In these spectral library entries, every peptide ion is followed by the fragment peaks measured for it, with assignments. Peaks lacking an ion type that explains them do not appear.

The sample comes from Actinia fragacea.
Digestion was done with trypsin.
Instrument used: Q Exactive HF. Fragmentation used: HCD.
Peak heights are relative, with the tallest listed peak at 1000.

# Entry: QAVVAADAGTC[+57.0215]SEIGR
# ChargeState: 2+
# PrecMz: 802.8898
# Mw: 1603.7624
mz:101.071 ab:104 [a1];
mz:143.118 ab:77 [internal AV-CO];
mz:171.113 ab:100 [internal AV];
mz:172.108 ab:130 [a2];
mz:175.119 ab:111 [y1];
mz:182.093 ab:156 [b2-H2O];
mz:200.103 ab:546 [b2];
mz:232.141 ab:97 [y2];
mz:270.182 ab:78 [internal AVV];
mz:271.177 ab:84 [a3];
mz:281.161 ab:186 [b3-H2O];
mz:282.146 ab:162 [b3-NH3];
mz:299.171 ab:820 [b3];
mz:341.219 ab:68 [internal AVVA];
mz:345.225 ab:91 [y3];
mz:380.230 ab:132 [b4-H2O];
mz:381.213 ab:232 [b4-NH3];
mz:398.240 ab:129 [b4];
mz:451.267 ab:66 [b5-H2O];
mz:452.251 ab:161 [b5-NH3];
mz:561.296 ab:69 [y5];
mz:637.327 ab:66 [b7-H2O];
mz:721.331 ab:68 [y6];
mz:793.887 ab:259 [precursor-H2O^2];
mz:822.374 ab:108 [y7];
mz:879.396 ab:478 [y8];
mz:950.435 ab:650 [y9];
mz:1065.461 ab:611 [y10];
mz:1136.500 ab:750 [y11];
mz:1207.535 ab:1000 [y12];
mz:1306.602 ab:680 [y13];
mz:1405.676 ab:256 [y14]
END
Conf.: 99%

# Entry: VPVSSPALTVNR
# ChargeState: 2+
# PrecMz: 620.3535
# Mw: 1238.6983
mz:169.096 ab:49 [internal PA];
mz:169.133 ab:552 [a2];
mz:173.128 ab:132 [internal TV-CO];
mz:175.118 ab:76 [y1];
mz:185.091 ab:64 [internal SP];
mz:187.107 ab:53 [internal VS];
mz:187.143 ab:46 [internal LT-CO];
mz:197.128 ab:646 [b2];
mz:201.122 ab:141 [internal TV];
mz:215.138 ab:70 [internal LT];
mz:256.128 ab:46 [internal SPA];
mz:266.147 ab:50 [internal PVS-H2O];
mz:284.158 ab:128 [internal PVS];
mz:296.196 ab:88 [b3];
mz:365.216 ab:56 [b4-H2O];
mz:371.191 ab:81 [internal PVSS];
mz:383.226 ab:73 [b4];
mz:385.727 ab:67 [y7^2];
mz:452.247 ab:71 [b5-H2O];
mz:489.276 ab:69 [y4];
mz:561.812 ab:40 [y11-H2O^2];
mz:570.819 ab:272 [y11^2];
mz:602.362 ab:50 [y5];
mz:673.393 ab:47 [y6];
mz:770.447 ab:771 [y7];
mz:857.479 ab:302 [y8];
mz:944.511 ab:1000 [y9];
mz:1043.579 ab:402 [y10];
mz:1140.637 ab:71 [y11]
END
Conf.: 99%

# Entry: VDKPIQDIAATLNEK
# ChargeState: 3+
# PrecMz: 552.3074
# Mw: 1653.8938
mz:101.071 ab:154 [imm(Q)];
mz:102.056 ab:139 [imm(E)];
mz:129.103 ab:748 [y1-H2O];
mz:130.087 ab:123 [y1-NH3];
mz:147.113 ab:300 [y1];
mz:187.108 ab:175 [a2];
mz:215.103 ab:211 [b2];
mz:226.119 ab:160 [internal AAT-H2O];
mz:244.130 ab:233 [internal AAT];
mz:258.145 ab:149 [y2-H2O];
mz:276.155 ab:182 [y2];
mz:339.203 ab:192 [internal PIQ];
mz:373.172 ab:173 [y3-NH3];
mz:390.198 ab:448 [y3];
mz:398.714 ab:220 [b7^2];
mz:454.230 ab:498 [internal PIQD];
mz:503.282 ab:324 [y4];
mz:604.329 ab:482 [y5];
mz:675.367 ab:651 [y6];
mz:728.396 ab:121 [y7-H2O];
mz:746.404 ab:1000 [y7];
mz:796.419 ab:858 [b7]
END
Conf.: 99%

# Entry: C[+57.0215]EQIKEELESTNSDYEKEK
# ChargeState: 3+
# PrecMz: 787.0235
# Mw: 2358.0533
mz:101.071 ab:222 [imm(Q)];
mz:102.055 ab:308 [imm(E)];
mz:129.103 ab:1000 [y1-H2O];
mz:133.043 ab:259 [a1];
mz:136.076 ab:168 [imm(Y)];
mz:147.113 ab:341 [y1];
mz:243.134 ab:161 [internal EL];
mz:258.146 ab:217 [y2-H2O];
mz:262.086 ab:398 [a2];
mz:290.081 ab:543 [b2];
mz:404.251 ab:279 [y3];
mz:418.139 ab:636 [b3];
mz:500.271 ab:138 [internal IKEE];
mz:506.737 ab:190 [y8^2];
mz:515.748 ab:188 [b8^2];
mz:531.224 ab:308 [b4];
mz:580.269 ab:142 [b9^2];
mz:600.775 ab:202 [y10^2];
mz:665.299 ab:163 [y11^2];
mz:696.356 ab:271 [y5];
mz:777.847 ab:141 [y13-NH3^2];
mz:781.350 ab:317 [precursor-NH3^3];
mz:811.380 ab:168 [y6];
mz:898.416 ab:556 [y7];
mz:914.923 ab:203 [y15^2];
mz:917.404 ab:492 [b7];
mz:962.452 ab:157 [y16-H2O^2];
mz:1012.455 ab:553 [y8];
mz:1026.988 ab:246 [y17-NH3^2];
mz:1030.488 ab:157 [b8];
mz:1113.501 ab:322 [y9];
mz:1159.527 ab:152 [b9];
mz:1160.535 ab:162 [b9 13C];
mz:1183.510 ab:183 [y10-NH3];
mz:1200.543 ab:552 [y10];
mz:1329.579 ab:244 [y11]
END
Conf.: 99%